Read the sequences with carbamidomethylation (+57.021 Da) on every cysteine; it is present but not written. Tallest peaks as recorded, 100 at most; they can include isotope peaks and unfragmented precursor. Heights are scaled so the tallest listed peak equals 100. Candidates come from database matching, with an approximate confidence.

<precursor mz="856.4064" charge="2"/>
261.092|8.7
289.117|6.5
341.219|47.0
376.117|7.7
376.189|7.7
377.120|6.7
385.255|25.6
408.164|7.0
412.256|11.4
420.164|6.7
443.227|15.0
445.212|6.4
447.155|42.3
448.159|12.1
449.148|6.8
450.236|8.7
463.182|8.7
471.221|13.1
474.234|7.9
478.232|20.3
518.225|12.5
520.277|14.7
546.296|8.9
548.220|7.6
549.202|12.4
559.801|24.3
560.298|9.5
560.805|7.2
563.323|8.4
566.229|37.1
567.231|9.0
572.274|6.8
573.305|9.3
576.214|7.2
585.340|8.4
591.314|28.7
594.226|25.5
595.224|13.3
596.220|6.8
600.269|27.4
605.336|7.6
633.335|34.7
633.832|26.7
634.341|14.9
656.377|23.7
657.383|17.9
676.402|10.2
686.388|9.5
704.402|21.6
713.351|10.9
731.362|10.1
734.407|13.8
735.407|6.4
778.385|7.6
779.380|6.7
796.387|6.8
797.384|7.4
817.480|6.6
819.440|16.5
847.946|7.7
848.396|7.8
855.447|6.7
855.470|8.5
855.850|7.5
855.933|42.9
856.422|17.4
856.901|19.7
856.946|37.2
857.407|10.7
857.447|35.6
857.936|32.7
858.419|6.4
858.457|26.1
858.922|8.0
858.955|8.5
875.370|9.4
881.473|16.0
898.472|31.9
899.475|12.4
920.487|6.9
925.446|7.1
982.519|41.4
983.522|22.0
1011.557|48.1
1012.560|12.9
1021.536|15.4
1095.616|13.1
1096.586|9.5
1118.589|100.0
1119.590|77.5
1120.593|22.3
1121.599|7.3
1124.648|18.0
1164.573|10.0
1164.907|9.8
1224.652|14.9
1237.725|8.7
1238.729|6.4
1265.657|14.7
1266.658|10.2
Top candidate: ADMEFPTTYPFAPPK
Conf.: confident
PTMs: none | Molecular formula: C81H114N16O23S | Intensity explained: 38% | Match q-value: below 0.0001
Annotated peaks:
341.219 → y(3)
376.117 → DME internal
412.256 → y(4)
447.155 → b(4)
448.159 → b(4) isotope
559.801 → y(10)++
560.298 → y(10)++ isotope
566.229 → a(5)
567.231 → a(5) isotope
576.214 → b(5)-H2O
594.226 → b(5)
595.224 → b(5) isotope
633.335 → y(11)++
633.832 → y(11)++ isotope
656.377 → y(6)
657.383 → y(6) isotope
819.440 → y(7)
875.370 → b(8)-H2O
920.487 → y(8)
1021.536 → y(9)
1118.589 → y(10)
1119.590 → y(10) isotope
1120.593 → y(10) 2nd isotope
1121.599 → y(10) 3rd isotope
1265.657 → y(11)
1266.658 → y(11) isotope

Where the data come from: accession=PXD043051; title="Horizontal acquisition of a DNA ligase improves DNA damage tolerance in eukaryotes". The sample was taken from Adineta vaga. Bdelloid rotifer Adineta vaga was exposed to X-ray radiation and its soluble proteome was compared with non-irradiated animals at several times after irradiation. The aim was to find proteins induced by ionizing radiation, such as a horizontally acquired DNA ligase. Recorded for this sample: material: whole animal soluble protein extract. The proteins underwent trypsin digestion. What were the spectra measured on? timsTOF Pro.